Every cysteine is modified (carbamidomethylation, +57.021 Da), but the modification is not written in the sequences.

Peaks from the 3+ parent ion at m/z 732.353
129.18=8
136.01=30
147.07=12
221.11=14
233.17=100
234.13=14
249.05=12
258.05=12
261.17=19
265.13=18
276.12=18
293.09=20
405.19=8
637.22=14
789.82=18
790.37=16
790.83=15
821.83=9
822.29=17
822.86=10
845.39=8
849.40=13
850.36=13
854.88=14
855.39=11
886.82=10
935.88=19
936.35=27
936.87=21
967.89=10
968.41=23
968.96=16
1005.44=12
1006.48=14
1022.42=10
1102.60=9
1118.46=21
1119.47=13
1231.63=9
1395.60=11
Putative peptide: FIYETM(+15.99)YILRPDMTEEK (confidence 99%)
Modifications: oxidation on M6
Elemental formula: C99H151N21O31S2
Calculated mass: 2194.0326 Da
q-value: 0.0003
Species: Trichodesmium erythraeum
Precursor neutral mass: 2194.037 Da
Residues whose order the peaks leave open: F1-I2, Y3-E4, T5-Y7, P11-D12
Fragment annotation: 136.01 (imm Y), 147.07 (y1), 233.17 (a2), 258.05 (y2-H2O), 261.17 (b2), 276.12 (y2), 405.19 (y3), 637.22 (y5), 822.29 (y13^2), 845.39 (b13^2), 849.40 (y7), 886.82 (y14^2 or b14-H2O^2), 936.35 (a7), 968.41 (y15^2), 1005.44 (y8), 1118.46 (y9), 1119.47 (y9+i), 1231.63 (y10)

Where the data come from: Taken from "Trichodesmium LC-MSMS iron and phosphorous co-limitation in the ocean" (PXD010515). The sample was taken from Trichodesmium erythraeum IMS101. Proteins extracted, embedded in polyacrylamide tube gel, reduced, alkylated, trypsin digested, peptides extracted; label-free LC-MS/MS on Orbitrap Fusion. Conditions of this sample: strain: IMS101. Peptides were produced with trypsin as the protease. Measurements were performed with Orbitrap Fusion as the instrument. Fragments were measured at unit resolution, so match them within 0.5 m/z.